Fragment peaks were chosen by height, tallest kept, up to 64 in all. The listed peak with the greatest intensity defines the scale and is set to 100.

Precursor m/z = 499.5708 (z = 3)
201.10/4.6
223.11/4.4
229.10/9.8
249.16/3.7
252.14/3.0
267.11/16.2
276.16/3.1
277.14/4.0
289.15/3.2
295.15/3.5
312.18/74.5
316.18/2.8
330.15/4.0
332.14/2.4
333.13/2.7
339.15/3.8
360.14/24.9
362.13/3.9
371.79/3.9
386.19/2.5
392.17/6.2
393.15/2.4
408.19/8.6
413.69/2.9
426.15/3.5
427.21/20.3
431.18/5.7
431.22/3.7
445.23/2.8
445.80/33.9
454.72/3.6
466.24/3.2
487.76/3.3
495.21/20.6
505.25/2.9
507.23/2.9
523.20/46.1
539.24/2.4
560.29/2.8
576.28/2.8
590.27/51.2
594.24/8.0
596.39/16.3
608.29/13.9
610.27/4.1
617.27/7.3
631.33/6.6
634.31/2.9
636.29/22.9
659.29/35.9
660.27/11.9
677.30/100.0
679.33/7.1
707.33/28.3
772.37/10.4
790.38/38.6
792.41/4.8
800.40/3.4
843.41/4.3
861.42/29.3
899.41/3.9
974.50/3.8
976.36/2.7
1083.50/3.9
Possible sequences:
* PMMYLALSYDHR, almost certain
PTMs: none
Elemental formula: C67H101N17O18S2
Calculated mass: 1495.6952 Da
Bonds covered: 9 of 11
Order not shown by the fragments: P1-M2, H11-R12
Assignments:
201.10 a2
229.10 b2
295.15 y2-NH3
312.18 y2
330.15 y5-H2O^2+
332.14 a3
339.15 y5^2+
360.14 b3
408.19 int. MYL
426.15 int. MMY
427.21 y3
431.22 y7^2+
487.76 y8^2+
495.21 a4
523.20 b4
539.24 int. MMYL
590.27 y4
608.29 a5
636.29 b5
659.29 y5-H2O
660.27 y5-NH3
677.30 y5
679.33 a6
707.33 b6
772.37 y6-H2O
790.38 y6
843.41 y7-H2O
861.42 y7
974.50 y8

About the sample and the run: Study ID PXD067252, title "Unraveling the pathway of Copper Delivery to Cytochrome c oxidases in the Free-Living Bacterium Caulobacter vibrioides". Sample from Caulobacter vibrioides NA1000. The sample: strain: NA1000; material: whole cells. Protein digestion was performed with trypsin. Instrument for these spectra: timsTOF Pro.